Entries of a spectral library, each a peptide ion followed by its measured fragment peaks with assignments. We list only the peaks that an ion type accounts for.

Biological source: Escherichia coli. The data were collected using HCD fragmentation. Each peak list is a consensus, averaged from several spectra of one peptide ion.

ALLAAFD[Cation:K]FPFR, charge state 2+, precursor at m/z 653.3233
(112.087; 22) "immonium R-NH3"
(120.081; 35) "immonium F"
(157.109; 14) "y1-H2O"
(157.134; 65) "a2"
(158.092; 19) "y1-NH3"
(175.119; 100) "y1"
(185.129; 71) "b2"
(256.166; 10) "LAA internal"
(298.213; 37) "b3"
(305.161; 14) "y2-NH3"
(369.249; 15) "b4"
(402.214; 31) "y3-NH3"
(419.241; 61) "y3"
(566.315; 67) "y4"
(644.315; 27) "precursor-H2O²⁺"
(644.810; 32) "precursor-NH3²⁺"
(859.404; 93) "a8"
(887.399; 38) "b8"
Confidence: 0.99